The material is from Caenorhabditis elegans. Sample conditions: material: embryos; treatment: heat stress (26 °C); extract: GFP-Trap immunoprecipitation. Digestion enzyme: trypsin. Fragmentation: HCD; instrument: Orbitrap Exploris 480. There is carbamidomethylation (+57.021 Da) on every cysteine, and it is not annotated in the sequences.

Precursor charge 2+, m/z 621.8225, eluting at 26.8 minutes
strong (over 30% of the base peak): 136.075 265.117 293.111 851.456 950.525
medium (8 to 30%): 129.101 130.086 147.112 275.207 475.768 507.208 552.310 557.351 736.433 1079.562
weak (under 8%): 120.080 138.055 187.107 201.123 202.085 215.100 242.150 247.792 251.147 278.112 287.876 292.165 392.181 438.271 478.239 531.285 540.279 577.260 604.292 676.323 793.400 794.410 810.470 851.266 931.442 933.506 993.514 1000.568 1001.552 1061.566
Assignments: {"y1 +K": 147.11, "y2 +K": 275.21, "y3 +Y": 438.27, "y4 +N": 552.31, "y6 +IA": 736.43, "y7 +D": 851.46, "y8 +V": 950.53, "y8²⁺": 475.77, "y9 +E": 1079.56, "b2 +YE": 293.11, "b3 +V": 392.18, "b4 +D": 507.21, "y1-H2O": 129.10, "y1-NH3": 130.09, "y8-NH3": 933.51, "y9-H2O": 1061.57, "y9-H2O²⁺": 531.29, "a2": 265.12, "int(VD-CO)": 187.11, "int(VD)": 215.10, "int(NY)": 278.11, "int(YK)": 292.17, "imm Y": 136.08}
Possible identities:
#1 YEVDIANYKK	99%
Calculated mass: 1241.6292 Da | Mass error: +1.0 ppm | Matched intensity: 85% | Cleavages seen: 8 of 9 | Protein: HMG box domain-containing protein (hmg-1.1, G5EFV4) | Residues: 84-93 | Taxon: Caenorhabditis elegans